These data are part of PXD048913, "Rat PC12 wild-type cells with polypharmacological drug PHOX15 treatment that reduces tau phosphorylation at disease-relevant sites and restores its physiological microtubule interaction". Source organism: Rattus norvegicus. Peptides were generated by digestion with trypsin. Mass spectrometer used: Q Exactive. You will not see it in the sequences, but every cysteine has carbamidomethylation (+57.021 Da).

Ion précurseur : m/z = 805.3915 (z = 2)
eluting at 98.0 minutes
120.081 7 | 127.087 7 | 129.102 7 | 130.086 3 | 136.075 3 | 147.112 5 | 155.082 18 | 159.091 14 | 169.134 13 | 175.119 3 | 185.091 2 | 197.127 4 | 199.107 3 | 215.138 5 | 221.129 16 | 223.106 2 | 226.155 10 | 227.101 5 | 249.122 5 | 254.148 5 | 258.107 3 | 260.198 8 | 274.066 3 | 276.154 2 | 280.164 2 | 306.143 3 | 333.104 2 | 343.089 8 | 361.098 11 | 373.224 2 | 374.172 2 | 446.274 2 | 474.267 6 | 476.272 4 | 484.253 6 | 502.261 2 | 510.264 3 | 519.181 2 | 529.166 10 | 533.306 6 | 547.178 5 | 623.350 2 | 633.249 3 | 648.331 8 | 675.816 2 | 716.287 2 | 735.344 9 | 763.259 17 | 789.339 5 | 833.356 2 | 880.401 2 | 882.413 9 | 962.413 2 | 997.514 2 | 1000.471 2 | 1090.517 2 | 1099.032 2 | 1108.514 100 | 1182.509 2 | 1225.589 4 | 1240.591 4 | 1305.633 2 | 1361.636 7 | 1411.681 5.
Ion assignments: [(147.112, "y1"), (276.154, "y2"), (476.272, "y4"), (648.331, "y6"), (735.344, "y7"), (882.413, "y8"), (1108.514, "y10"), (1361.636, "y13"), (249.122, "b2"), (306.143, "b3"), (502.261, "b5"), (129.102, "y1-H2O"), (130.086, "y1-NH3"), (1090.517, "y10-H2O"), (484.253, "b5-H2O"), (221.129, "a2"), (474.267, "a5"), (127.087, "int. GP-CO"), (155.082, "int. GP"), (169.134, "int. PV-CO"), (197.127, "int. PV"), (199.107, "int. PE-CO"), (227.101, "int. PE"), (254.148, "int. GPV"), (374.172, "int. PEF"), (633.249, "int. PEFSGD"), (120.081, "imm F")]
Leading candidate: TFGPVPEFSGDTVEK - 99%
Mods: none
Molecular formula: C73H108N16O25
Calculated mass: 1608.7672 Da
Precursor mass error: +0.8 ppm
Cleavages seen: 9 of 14
From protein: Lambda-crystallin homolog (Cryl1, Q811X6)
Organism: Rattus norvegicus
Measured neutral mass: 1608.768 Da
Residues the ladder does not order: T1-F2, P4-V5, P6-E7, G10-D11, T12-V13